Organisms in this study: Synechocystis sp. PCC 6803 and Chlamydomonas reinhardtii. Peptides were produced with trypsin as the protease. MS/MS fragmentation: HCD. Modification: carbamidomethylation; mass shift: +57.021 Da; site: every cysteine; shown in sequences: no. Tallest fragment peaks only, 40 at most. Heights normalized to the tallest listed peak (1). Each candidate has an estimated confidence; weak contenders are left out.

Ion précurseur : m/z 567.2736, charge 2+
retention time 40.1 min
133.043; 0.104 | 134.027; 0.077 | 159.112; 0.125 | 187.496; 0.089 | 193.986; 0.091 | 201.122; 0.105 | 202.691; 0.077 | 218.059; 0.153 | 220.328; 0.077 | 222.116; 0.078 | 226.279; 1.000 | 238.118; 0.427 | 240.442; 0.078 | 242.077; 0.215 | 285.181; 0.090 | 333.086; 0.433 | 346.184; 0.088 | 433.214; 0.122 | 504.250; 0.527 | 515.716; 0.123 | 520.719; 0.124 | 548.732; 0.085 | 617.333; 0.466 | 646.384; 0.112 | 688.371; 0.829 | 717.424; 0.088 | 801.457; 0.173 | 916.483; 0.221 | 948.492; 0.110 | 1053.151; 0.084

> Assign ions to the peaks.
133.043 → imm. C(cam)
218.059 → b2
333.086 → b3
346.184 → y4
433.214 → y5
504.250 → y6
617.333 → y7
688.371 → y8
801.457 → y9
916.483 → y10

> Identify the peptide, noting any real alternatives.
GCDIAIASGGGR
P(correct): 99%

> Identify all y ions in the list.
y4, y5, y6, y7, y8, y9 and y10.